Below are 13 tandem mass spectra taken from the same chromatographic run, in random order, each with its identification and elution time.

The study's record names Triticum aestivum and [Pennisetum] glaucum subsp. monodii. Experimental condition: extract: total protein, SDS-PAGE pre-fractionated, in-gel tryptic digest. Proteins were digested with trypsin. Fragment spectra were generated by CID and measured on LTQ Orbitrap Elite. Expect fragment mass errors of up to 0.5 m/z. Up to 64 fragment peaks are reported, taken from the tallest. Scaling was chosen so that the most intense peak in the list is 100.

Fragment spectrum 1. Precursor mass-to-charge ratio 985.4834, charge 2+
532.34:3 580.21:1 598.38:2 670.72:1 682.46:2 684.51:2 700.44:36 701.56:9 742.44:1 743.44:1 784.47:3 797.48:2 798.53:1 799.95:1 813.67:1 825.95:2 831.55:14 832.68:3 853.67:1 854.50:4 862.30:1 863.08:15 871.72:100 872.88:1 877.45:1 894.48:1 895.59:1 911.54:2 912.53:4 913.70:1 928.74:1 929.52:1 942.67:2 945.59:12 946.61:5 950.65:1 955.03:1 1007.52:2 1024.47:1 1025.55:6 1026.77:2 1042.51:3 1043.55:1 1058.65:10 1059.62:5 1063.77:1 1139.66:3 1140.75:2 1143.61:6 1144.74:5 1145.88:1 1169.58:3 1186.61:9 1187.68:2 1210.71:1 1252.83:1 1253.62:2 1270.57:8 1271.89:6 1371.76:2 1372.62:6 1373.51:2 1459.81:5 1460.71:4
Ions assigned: y6 (532.34), y8 +PA (700.44), y9 +M (831.55), y10 +N (945.59), y11 +L (1058.65), y12 +Q (1186.61), y13 +W (1372.62), y14 +S (1459.81), y17^2 +PGQ (871.72), b7 (784.47), b8 +Q (912.53), b9 +L (1025.55), b10 +N (1139.66), b11 +M (1270.57), y12-NH3 (1169.58), b11-NH3 (1253.62), y8 13C (701.56), y9 13C (832.68), b8 13C (913.70), y10 13C (946.61), y11 13C (1059.62), b10 13C (1140.75), y12 13C (1187.68), y13 13C (1373.51), y14 13C (1460.71)
Candidate peptides:
#1 LDPGQSWQLNMPAGTAGAR (very strong, 99%)
RT: 83.8 min

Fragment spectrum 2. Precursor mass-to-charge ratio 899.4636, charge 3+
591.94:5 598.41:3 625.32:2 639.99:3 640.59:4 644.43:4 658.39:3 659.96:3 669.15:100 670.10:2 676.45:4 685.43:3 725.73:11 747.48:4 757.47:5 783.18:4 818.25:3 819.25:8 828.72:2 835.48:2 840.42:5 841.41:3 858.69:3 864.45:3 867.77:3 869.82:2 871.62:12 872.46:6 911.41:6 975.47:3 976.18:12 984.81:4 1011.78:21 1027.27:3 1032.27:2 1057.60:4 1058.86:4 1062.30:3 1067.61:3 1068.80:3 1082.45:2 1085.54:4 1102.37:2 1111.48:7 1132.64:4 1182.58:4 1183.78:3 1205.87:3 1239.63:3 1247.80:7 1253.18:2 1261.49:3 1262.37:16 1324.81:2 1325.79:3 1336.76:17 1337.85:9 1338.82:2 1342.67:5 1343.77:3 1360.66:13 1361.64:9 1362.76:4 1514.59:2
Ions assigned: y5 (644.43), y6 +L (757.47), y7 +N (871.62), y12 (1336.76), y12^2 (669.15), y13^2 +L (725.73), y14^2 +D (783.18), b7 (676.45), b8 +A (747.48), b12 (1132.64), b14 +DL (1360.66), b7-H2O (658.39), y7 13C (872.46), y12 13C (1337.85), b14 13C (1361.64)
Candidate peptides:
#1 DSTTASLAEANADLPGPTLNLDQLIR (very strong, 99%)
RT: 106.7 min

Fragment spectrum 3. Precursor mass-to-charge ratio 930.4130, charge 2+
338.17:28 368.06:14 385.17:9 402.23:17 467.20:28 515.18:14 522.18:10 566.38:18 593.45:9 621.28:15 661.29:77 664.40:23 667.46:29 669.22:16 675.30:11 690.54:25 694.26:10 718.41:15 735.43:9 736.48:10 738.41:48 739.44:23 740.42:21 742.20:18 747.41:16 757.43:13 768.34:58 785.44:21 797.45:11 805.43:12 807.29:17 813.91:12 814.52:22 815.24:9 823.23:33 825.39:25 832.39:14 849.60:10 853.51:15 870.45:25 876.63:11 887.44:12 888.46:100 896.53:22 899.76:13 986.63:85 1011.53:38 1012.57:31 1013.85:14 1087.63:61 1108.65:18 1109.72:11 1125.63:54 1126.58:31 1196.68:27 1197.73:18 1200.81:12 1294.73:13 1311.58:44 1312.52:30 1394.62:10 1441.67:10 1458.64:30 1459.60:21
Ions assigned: y2 +YR (338.17), y3 +E (467.20), y4 +V (566.38), y5 +T (667.46), y6 +A (738.41), y7 +D (853.51), y9 +TG (1011.53), y10 +N (1125.63), y11 +A (1196.68), y12 +D (1311.58), y13 +F (1458.64), y14^2 +W (823.23), b3 +TNW (402.23), b5 +FD (664.40), b6 +A (735.43), b7 +N (849.60), y13-NH3 (1441.67), b3-NH3 (385.17), b6-NH3 (718.41), b7-NH3 (832.39), b12 or y12-NH3 (1294.73), y6 13C (739.44), y9 13C (1012.57), y10 13C (1126.58), y11 13C (1197.73), y12 13C (1312.52), y13 13C (1459.60)
Candidate peptides:
#1 TNWFDANTGDATVEYR (very strong, 99%)
RT: 84.2 min

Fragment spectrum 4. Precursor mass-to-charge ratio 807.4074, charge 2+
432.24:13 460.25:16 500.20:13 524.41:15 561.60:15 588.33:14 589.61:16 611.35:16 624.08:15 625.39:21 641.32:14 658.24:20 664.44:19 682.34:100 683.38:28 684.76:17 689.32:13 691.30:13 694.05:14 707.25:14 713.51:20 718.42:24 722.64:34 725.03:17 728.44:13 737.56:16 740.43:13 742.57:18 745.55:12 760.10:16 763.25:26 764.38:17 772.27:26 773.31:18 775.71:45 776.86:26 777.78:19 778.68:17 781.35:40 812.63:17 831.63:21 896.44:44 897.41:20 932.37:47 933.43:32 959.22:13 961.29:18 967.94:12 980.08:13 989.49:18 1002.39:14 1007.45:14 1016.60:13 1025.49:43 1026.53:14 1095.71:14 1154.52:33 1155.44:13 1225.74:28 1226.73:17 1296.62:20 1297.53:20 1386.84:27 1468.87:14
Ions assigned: y4 (524.41), y5 +T (625.39), y6 +G (682.34), y7 +V (781.35), y8 +D (896.44), y9 +E (1025.49), y10 +E (1154.52), y12 +AA (1296.62), y13^2 +F (722.64), b5 (460.25), b7 +EE (718.42), b9 +DV (932.37), b10 +G (989.49), y9-H2O (1007.45), a5 (432.24), y6 13C (683.38), y8 13C (897.41), b9 13C (933.43), y9 13C (1026.53), y10 13C (1155.44), y12 13C (1297.53)
Candidate peptides:
#1 GIFAAEEDVGTYTIK (very strong, 99%)
RT: 84.6 min

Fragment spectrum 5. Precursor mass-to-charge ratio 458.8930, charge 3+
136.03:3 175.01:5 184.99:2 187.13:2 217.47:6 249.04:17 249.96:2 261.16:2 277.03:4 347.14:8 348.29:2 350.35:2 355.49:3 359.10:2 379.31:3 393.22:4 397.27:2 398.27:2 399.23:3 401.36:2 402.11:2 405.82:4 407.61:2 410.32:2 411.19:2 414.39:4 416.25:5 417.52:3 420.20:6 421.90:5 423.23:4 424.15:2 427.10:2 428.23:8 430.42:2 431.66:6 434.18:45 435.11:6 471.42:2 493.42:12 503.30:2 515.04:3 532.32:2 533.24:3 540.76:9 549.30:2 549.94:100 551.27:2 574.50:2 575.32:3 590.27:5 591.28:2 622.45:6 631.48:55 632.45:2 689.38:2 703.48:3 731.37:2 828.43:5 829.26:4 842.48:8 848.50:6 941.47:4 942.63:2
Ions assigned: y1 +R (175.01), y3 +GD (347.14), y4 +S (434.18), y5 +V (533.24), y6 +G (590.27), y8 +EE (848.50), y9^2 +H (493.42), y10^2 +L (549.94), y11^2 +Y (631.48), b2 +IY (277.03), b6^2 (393.22), b7 +G (842.48), b8 +V (941.47), b8^2 (471.42), y10-H2O^2 (540.76), a2 (249.04), immonium Y (136.03), y4 13C (435.11), y6 13C (591.28), b8 13C (942.63)
Candidate peptides:
#1 IYLHEEGVSGDR (very strong, 99%)
RT: 55.2 min

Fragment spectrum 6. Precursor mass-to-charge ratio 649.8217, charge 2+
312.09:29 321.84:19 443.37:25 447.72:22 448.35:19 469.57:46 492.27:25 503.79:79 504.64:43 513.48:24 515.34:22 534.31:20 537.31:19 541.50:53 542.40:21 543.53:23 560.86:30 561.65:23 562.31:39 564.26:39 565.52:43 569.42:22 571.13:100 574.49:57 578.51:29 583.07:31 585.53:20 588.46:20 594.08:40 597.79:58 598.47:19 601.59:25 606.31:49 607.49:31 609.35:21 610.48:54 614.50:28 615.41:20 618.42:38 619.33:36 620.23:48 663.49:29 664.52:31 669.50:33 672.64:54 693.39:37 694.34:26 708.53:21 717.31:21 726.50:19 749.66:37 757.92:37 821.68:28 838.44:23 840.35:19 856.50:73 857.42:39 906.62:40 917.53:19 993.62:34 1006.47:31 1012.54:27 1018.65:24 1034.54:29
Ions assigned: y4 (492.27), y5 +N (606.31), y6 +S (693.39), y7 +Y (856.50), b4 (443.37), b8 (906.62), b9 +K (1034.54), y7-H2O (838.44), y7 13C (857.42)
Candidate peptides:
#1 DTLLYSNVKMD (very strong, 99%)
RT: 81.1 min

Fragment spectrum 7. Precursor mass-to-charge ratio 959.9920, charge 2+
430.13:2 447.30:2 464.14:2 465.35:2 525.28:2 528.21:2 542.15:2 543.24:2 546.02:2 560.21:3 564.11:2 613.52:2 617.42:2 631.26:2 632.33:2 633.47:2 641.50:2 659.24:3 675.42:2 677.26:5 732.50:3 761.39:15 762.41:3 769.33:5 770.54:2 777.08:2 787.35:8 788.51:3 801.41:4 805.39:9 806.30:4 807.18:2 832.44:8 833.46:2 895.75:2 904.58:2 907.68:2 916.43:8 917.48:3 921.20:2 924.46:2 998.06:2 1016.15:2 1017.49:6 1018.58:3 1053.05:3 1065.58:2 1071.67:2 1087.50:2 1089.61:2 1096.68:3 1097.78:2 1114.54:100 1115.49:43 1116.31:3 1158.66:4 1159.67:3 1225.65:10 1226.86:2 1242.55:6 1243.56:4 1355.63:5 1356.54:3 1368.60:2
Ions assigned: y7 (761.39), y8 +A (832.44), y11 +GGA (1017.49), y12 +P (1114.54), y13 +Q (1242.55), y14 +L (1355.63), b6 (677.26), b7 +Q (805.39), b11 (1087.50), b12 +A (1158.66), b14 +PL (1368.60), y13-NH3 (1225.65), b6-H2O (659.24), b7-H2O (787.35), y7 13C (762.41), b7-H2O 13C (788.51), b7 13C (806.30), y8 13C (833.46), y11 13C (1018.58), y12 13C (1115.49), b12 13C (1159.67), y13 13C (1243.56), y14 13C (1356.54)
Candidate peptides:
#1 VSTFELQPGGAAPLSSTEK (very strong, 99%)
RT: 77.5 min

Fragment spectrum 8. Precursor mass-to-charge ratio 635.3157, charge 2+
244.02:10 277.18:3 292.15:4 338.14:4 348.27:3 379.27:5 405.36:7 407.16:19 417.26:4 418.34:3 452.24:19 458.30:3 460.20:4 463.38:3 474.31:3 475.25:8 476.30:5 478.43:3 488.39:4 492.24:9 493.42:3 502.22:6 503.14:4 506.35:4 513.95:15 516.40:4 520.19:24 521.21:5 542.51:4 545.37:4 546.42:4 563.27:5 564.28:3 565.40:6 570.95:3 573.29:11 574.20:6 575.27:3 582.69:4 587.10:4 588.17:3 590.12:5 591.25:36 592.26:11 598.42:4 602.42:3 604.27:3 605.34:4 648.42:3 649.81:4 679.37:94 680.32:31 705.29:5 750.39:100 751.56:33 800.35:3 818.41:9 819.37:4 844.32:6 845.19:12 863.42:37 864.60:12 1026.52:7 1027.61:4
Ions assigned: y2 +YR (338.14), y3 +N (452.24), y4 +I (565.40), y6 +GG (679.37), y7 +A (750.39), y8 +L (863.42), y9 +Y (1026.52), y9^2 (513.95), b3 +DGA (244.02), b4 +Y (407.16), b5 +L (520.19), b6 +A (591.25), b7 +G (648.42), b8 +G (705.29), b9 +I (818.41), y5-NH3 (605.34), b5-H2O (502.22), b6-H2O (573.29), b9-H2O (800.35), a5 (492.24), a6 (563.27), b5 13C (521.21), b6-H2O 13C (574.20), b6 13C (592.26), y6 13C (680.32), y7 13C (751.56), b9 13C (819.37), y8 13C (864.60), y9 13C (1027.61)
Candidate peptides:
#1 DGAYLAGGINYR (very strong, 99%)
RT: 75.3 min

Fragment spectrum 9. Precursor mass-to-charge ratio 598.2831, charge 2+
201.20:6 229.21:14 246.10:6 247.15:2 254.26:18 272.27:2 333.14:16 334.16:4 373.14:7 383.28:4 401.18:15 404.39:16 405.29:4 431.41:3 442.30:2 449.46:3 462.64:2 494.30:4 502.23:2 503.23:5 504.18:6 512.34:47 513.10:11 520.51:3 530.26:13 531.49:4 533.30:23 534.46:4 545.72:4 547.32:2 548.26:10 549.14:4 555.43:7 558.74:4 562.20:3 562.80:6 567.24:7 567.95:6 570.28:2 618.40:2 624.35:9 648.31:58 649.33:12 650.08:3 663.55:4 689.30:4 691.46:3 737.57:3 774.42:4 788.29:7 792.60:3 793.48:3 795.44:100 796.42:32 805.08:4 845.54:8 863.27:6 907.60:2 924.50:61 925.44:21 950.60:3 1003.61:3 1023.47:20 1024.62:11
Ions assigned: y2 +AR (246.10), y3 +S (333.14), y4 +A (404.39), y5 +E (533.30), y6 +D (648.31), y7 +F (795.44), y8 +E (924.50), y9 +V (1023.47), y9^2 (512.34), y10^2 +T (562.80), b3 +ATV (272.27), b4 +E (401.18), b5 +F (548.26), y2-NH3 (229.21), b3-H2O (254.26), b4-H2O (383.28), b5-H2O (530.26), b7-H2O (774.42), a4 (373.14), y4 13C (405.29), y5 13C (534.46), b5 13C (549.14), y6 13C (649.33), y7 13C (796.42), y8 13C (925.44), y9 13C (1024.62)
Candidate peptides:
#1 ATVEFDEASAR (very strong, 99%)
RT: 61.2 min

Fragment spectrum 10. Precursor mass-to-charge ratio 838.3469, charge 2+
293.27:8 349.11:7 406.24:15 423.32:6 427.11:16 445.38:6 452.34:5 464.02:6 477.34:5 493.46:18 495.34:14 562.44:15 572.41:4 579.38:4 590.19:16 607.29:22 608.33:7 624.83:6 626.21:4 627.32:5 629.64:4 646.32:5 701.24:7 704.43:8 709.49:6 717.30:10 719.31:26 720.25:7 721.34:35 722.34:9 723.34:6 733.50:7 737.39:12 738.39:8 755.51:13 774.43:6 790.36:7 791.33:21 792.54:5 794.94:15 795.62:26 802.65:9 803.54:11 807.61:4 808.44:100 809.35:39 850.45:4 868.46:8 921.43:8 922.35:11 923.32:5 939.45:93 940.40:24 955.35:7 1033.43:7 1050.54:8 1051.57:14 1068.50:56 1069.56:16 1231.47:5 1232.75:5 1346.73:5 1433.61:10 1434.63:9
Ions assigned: y3 +SSR (349.11), y4 +G (406.24), y5 +S (493.46), y6 +N (607.29), y7 +N (721.34), y8 +S (808.44), y9 +M (939.45), y10 +E (1068.50), y11 +Y (1231.47), y12 +D (1346.73), y13 +S (1433.61), y13^2 (717.30), b4 (445.38), b5 +Y (608.33), b6 +E (737.39), b7 +M (868.46), b8 +S (955.35), y7-NH3 (704.43), y8-H2O (790.36), y8-NH3 (791.33), y9-H2O (921.43), y9-NH3 (922.35), y10-H2O (1050.54), b4-H2O (427.11), b6-H2O (719.31), b7-H2O (850.45), a6 (709.49), b5-H2O or y6-NH3 (590.19), b9-H2O or y10-NH3 (1051.57), b6-H2O 13C (720.25), y7 13C (722.34), y8 13C (809.35), y9-NH3 13C (923.32), y9 13C (940.40), y13 13C (1434.63)
Candidate peptides:
#1 EISDYEMSNNSGSSR (very strong, 99%)
RT: 60.7 min

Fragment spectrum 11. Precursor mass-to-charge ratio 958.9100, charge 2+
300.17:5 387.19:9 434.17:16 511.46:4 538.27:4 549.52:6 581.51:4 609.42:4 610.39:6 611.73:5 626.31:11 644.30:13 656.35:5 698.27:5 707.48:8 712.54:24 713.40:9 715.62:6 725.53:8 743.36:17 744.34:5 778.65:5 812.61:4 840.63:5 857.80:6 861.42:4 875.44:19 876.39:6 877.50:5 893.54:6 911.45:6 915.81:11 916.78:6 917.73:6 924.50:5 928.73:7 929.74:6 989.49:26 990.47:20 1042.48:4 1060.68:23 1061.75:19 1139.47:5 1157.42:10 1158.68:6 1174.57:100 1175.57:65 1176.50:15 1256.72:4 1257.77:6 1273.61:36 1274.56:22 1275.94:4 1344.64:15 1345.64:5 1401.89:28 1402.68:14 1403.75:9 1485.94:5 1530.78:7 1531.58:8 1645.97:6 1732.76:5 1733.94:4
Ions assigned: y4 (434.17), y6 +YD (712.54), y7 +Y (875.44), y8 +N (989.49), y9 +A (1060.68), y10 +N (1174.57), y11 +V (1273.61), y12 +A (1344.64), y14 +EG (1530.78), y16 +SD (1732.76), y17^2 +P (915.81), b4 (387.19), b7 +EGA (644.30), b8 +V (743.36), y11-NH3 (1256.72), b7-H2O (626.31), b10-NH3 (911.45), y6 13C (713.40), b8 13C (744.34), y7 13C (876.39), y8 13C (990.47), y9 13C (1061.75), y10 13C (1175.57), y11 13C (1274.56), y12 13C (1345.64), y16 13C (1733.94)
Candidate peptides:
#1 SPSDEGAVNANYYDAESK (very strong, 99%)
RT: 64.4 min

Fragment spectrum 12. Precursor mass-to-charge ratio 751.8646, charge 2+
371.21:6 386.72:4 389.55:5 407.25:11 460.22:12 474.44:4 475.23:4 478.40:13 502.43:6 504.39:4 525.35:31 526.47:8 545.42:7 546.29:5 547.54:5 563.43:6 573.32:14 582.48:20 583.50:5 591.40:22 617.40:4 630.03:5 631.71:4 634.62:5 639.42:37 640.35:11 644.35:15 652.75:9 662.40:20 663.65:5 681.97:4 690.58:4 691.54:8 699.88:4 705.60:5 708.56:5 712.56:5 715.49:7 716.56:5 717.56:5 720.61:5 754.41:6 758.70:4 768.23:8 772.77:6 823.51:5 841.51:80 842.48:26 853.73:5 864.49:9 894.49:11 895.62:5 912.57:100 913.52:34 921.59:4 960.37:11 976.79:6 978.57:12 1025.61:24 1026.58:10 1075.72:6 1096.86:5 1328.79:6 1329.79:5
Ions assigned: y3 +PVR (371.21), y5 +PG (525.35), y6 +G (582.48), y7 +G (639.42), y8 +D (754.41), y9 +S (841.51), y10 +A (912.57), y11 +L (1025.61), y15^2 (708.56), b4 (407.25), b5 +A (478.40), b6 +L (591.40), b7 +A (662.40), b9 +SD (864.49), b10 +G (921.59), b11 +G (978.57), b15 (1328.79), y9-H2O (823.51), y10-H2O (894.49), b5-H2O (460.22), b6-H2O (573.32), b7-H2O (644.35), b11-H2O (960.37), a6 (563.43), y5 13C (526.47), y6 13C (583.50), y7 13C (640.35), y9 13C (842.48), y10 13C (913.52), y11 13C (1026.58), b15 13C (1329.79)
Candidate peptides:
#1 SGFDALASDGGPGPVR (very strong, 99%)
RT: 75.7 min

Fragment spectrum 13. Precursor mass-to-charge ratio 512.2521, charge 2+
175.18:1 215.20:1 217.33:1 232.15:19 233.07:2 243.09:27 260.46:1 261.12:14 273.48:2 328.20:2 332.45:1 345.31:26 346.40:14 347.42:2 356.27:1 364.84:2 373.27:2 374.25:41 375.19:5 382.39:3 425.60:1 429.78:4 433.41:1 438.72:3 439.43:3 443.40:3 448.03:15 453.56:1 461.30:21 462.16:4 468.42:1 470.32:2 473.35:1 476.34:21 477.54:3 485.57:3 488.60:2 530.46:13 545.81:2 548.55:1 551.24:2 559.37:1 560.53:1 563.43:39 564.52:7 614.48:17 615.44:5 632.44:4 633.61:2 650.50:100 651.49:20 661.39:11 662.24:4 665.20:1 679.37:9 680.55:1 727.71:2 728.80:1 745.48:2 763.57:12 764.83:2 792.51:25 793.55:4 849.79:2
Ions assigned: y2 +GR (232.15), y3 +L (345.31), y4 +M (476.34), y5 +S (563.43), y6 +S (650.50), y7 +I (763.57), y7^2 (382.39), y8^2 +M (448.03), b2 +[Acetyl]-SM (261.12), b3 +I (374.25), b4 +S (461.30), b6 +SM (679.37), b7 +L (792.51), y6-H2O (632.44), b2-H2O (243.09), b4-H2O (443.40), b6-H2O (661.39), b3 13C (375.19), b4 13C (462.16), y4 13C (477.54), y5 13C (564.52), y6-H2O 13C (633.61), y6 13C (651.49), b6-H2O 13C (662.24), b6 13C (680.55), b7 13C (793.55)
Candidate peptides:
#1 [Acetyl]-SMISSMLGR (very strong, 99%)
RT: 100.1 min